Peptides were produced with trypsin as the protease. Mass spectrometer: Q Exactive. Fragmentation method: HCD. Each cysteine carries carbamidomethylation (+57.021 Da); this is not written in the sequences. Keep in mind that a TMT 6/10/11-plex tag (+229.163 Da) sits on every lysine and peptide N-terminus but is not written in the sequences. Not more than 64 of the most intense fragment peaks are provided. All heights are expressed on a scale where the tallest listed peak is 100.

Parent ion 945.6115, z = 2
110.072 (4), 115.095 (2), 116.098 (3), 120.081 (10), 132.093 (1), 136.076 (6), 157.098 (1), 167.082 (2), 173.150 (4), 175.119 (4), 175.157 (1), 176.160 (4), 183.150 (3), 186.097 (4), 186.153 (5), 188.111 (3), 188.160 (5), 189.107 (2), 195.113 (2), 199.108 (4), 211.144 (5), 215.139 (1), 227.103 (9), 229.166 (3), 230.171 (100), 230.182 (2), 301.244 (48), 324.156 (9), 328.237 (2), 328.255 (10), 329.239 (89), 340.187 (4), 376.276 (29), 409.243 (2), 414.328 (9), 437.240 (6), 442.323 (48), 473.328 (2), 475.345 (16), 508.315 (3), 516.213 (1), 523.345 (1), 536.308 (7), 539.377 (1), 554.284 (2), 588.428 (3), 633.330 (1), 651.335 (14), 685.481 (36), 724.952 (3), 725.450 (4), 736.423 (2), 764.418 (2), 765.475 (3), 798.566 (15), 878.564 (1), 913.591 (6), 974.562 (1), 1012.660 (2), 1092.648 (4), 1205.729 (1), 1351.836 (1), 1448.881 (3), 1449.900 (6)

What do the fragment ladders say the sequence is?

Precursor: m/z 945.6115; charge: 2+; neutral mass: 1889.208 Da.

y series, C-terminal end first, starting from the mass of water plus a proton (19.018):
y1 376.276: +357.258 = K(+229.16)
y2 475.345: +99.069 = V
y3 588.428: +113.083 = L/I
y4 685.481: +97.053 = P
y5 798.566: +113.085 = L/I
y6 913.591: +115.025 = D
y7 1012.660: +99.069 = V
y 1351.836: +339.176 = a gap, not read here
y 1448.881: +97.045 = P
Delta (MH+ - last y): 441.33 = tentatively L/I + V, after taking off the terminal +229.16, order unknown

b series from the N-terminal end, starting value H+ (1.007):
b1 329.239: +328.232 = V with the terminal +229.16
b2 442.323: +113.084 = L/I
b3 539.377: +97.054 = P
b5 765.475: +226.098 = tentatively E + P, order unknown
b6 878.564: +113.089 = L/I
b8 1092.648: +214.084 = tentatively D + V, order unknown
b9 1205.729: +113.081 = L/I

Combined: VLP[gap 226.098]LVDLPLVK. These steps give only the mass of each gap. Mass does not tell L from I, so L stands for either.

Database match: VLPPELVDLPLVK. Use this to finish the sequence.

226.098: PE, 226.095 by calculation
Whole peptide: calculated 1889.201 Da, measured 1889.208.

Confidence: almost certain, 99%
Labelled peaks: 230.171 [whole tag], 329.239 [b1], 442.323 [b2], 301.244 [a1], 685.481 [y4], 376.276 [y1], 475.345 [y2], 798.566 [y5], 651.335 [int. PPELVD], 414.328 [a2], 324.156 [int. PPE], 227.103 [int. PE], 536.308 [int. PPELV], 913.591 [y6], 437.240 [int. LPPE], 211.144 [int. LP], 725.450 [y11^2+ M+1], 340.187 [int. PEL], 199.108 [int. PE-CO], 1092.648 [b8], 1448.881 [y11], 724.952 [y11^2+], 183.150 [int. LP-CO], 588.428 [y3], 765.475 [b5], 1012.660 [y7], 195.113 [int. PP], 554.284 [int. PELVD], 1351.836 [y10], 1205.729 [b9], 878.564 [b6], 539.377 [b3]